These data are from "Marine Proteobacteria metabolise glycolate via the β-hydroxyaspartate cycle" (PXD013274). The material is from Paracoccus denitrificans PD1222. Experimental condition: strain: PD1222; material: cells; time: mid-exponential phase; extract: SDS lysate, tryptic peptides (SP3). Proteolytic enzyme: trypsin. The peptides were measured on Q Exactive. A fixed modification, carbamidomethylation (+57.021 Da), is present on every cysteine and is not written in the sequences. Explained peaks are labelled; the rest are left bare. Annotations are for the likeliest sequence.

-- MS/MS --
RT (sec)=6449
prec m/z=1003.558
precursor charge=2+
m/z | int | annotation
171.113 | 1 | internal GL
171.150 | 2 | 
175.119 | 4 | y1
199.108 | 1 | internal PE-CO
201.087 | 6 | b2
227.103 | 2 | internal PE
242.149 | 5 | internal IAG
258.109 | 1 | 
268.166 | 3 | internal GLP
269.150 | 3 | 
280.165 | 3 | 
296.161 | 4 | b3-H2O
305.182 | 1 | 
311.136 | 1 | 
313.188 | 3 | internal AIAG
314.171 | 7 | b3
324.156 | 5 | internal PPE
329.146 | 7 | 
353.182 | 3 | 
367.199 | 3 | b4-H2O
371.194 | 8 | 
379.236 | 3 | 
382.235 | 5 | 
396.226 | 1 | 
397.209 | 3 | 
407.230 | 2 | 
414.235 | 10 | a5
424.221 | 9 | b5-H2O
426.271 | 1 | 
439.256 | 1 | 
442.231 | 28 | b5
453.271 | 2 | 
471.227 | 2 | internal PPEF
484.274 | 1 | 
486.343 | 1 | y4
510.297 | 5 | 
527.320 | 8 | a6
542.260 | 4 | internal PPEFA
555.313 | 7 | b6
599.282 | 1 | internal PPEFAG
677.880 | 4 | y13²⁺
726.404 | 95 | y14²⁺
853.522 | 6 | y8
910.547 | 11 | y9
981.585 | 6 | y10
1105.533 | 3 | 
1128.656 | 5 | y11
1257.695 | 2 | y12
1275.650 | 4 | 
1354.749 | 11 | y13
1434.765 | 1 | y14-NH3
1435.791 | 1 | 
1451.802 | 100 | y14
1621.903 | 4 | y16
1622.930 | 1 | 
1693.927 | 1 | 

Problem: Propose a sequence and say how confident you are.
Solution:
1) EAIAGLPPEFAGPAAQVVLR, probability 0.99

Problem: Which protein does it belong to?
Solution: Metallopeptidase family protein (Pden_0883, A1B0F0), residues 21 to 40.

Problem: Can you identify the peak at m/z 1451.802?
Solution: The ion y14 accounts for m/z 1451.802: the last 14 residues (PPEFAGPAAQVVLR), charge 1+.

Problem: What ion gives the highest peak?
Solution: Peak at m/z 1451.802, assigned y14: the last 14 residues (PPEFAGPAAQVVLR), charge 1+.